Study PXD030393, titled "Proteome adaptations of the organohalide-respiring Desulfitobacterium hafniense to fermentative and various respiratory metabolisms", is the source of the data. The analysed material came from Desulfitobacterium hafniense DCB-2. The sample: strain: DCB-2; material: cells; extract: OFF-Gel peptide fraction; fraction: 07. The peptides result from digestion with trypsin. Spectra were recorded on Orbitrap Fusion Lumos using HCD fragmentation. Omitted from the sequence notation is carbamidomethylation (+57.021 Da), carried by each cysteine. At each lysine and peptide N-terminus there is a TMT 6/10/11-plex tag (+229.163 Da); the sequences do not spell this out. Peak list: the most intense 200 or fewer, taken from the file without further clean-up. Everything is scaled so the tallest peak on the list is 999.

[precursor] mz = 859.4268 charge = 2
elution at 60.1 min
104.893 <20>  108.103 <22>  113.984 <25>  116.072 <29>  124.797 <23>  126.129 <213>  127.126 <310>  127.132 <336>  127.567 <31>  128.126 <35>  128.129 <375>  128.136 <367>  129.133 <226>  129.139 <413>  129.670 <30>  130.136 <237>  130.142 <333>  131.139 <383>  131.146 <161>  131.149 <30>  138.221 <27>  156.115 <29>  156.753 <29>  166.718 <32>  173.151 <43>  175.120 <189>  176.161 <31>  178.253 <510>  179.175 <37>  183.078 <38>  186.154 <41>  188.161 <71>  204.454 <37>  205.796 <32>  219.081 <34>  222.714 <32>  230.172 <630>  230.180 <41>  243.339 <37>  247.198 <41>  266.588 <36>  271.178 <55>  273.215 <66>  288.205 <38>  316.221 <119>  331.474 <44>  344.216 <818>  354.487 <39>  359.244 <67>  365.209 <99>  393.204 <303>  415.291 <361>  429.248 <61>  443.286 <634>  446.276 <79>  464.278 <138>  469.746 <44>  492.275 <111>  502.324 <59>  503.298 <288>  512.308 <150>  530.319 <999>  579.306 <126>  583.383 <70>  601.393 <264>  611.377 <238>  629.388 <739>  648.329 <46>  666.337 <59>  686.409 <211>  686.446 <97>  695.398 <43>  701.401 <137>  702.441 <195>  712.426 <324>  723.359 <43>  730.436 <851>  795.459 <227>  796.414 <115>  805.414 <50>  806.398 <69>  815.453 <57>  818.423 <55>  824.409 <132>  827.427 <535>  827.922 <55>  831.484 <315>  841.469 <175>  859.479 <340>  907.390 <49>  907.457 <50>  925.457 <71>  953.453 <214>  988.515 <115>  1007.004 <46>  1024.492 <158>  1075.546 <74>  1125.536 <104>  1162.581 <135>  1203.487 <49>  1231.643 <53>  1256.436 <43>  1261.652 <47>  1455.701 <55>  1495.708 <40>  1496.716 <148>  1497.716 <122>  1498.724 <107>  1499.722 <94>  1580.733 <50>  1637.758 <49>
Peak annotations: 175.12 y1 +R, 288.21 y2 +L, 359.24 y3 +A, 446.28 y4 +S, 393.20 b1 +M(diox), 492.28 b2 +V, 579.31 b3 +S, 666.34 b4 +S, 723.36 b5 +G, 824.41 b6 +T, 953.45 b7 +E, 1024.49 b8 +A, 1125.54 b9 +T, 271.18 y2-NH3, 429.25 y4-NH3, 701.40 y7-CH4SO, 988.52 y10-CH4SO, 1075.55 y11-CH4SO, 1162.58 y12-CH4SO, 1261.65 y13-CH4SO, 648.33 b4-H2O, 806.40 b6-H2O, 365.21 a1, 464.28 a2, 796.41 a6, 925.46 a7, 827.43 parent-CH4SO++, 230.17 cleaved tag, 126.13 tag reporter, 127.13 tag reporter, 127.13 tag reporter, 128.13 tag reporter, 128.13 tag reporter, 128.14 tag reporter, 129.13 tag reporter, 129.14 tag reporter, 130.14 tag reporter, 130.14 tag reporter, 131.14 tag reporter, 131.15 tag reporter, 131.15 tag reporter, 827.92 parent-CH4SO++ isotope
Candidate peptides: {"M(diox)VSSGTEATM(ox)SALR": "90%"}
Monoisotopic mass: 1716.8225 Da
Cleavages seen: 13 of 13
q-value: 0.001
Species: Desulfitobacterium hafniense
Precursor neutral mass: 1716.839 Da